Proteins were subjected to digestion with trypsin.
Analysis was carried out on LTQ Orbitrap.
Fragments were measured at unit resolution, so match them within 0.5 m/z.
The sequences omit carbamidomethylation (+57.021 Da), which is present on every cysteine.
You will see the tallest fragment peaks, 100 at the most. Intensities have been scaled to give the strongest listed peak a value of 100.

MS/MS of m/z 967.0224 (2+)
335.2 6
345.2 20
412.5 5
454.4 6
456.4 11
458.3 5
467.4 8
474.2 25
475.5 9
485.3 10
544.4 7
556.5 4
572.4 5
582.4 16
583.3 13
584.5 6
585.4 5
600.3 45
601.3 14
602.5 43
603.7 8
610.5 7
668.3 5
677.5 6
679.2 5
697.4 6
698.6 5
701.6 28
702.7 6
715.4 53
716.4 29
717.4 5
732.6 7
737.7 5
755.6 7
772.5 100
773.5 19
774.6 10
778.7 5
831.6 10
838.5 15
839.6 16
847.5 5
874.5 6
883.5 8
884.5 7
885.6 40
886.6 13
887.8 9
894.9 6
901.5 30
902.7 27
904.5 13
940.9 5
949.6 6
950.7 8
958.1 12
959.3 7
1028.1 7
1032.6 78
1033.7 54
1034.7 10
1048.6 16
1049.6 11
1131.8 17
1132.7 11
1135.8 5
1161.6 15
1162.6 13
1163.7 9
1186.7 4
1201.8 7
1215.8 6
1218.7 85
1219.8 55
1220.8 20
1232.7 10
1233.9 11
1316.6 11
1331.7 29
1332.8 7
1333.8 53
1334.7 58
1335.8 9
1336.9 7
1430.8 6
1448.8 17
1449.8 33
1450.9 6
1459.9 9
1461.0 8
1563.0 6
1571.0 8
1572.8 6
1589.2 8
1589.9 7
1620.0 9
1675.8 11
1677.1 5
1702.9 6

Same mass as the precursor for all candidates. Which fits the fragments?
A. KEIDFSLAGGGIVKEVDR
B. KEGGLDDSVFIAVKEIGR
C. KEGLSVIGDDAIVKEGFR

Result: B, KEGGLDDSVFIAVKEIGR. Matching b and y ions: 6 for A, 24 for B and 6 for C.

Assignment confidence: confident, 99%
Fragment matches: 345.2 is y3 | 467.4 is b5-H2O | 474.2 is y4 | 485.3 is b5 | 572.4 is a6 | 582.4 is b6-H2O | 600.3 is b6 | 601.3 is b6 M+1 | 602.5 is y5 | 697.4 is b7-H2O | 701.6 is y6 | 702.7 is y6 M+1 | 715.4 is b7 | 716.4 is b7 M+1 | 772.5 is y7 | 773.5 is y7 M+1 | 838.5 is y16++ | 883.5 is b9-H2O | 885.6 is y8 | 886.6 is y8 M+1 | 901.5 is b9 | 958.1 is p-H2O++ | 1032.6 is y9 | 1033.7 is y9 M+1 | 1048.6 is b10 | 1049.6 is b10 M+1 | 1131.8 is y10 | 1132.7 is y10 M+1 | 1161.6 is b11 | 1162.6 is b11 M+1 | 1218.7 is y11 | 1219.8 is y11 M+1 | 1232.7 is b12 | 1331.7 is b13 | 1332.8 is b13 M+1 | 1333.8 is y12 | 1430.8 is y13-H2O | 1448.8 is y13 | 1459.9 is b14 | 1461.0 is b14 M+1 | 1675.8 is y16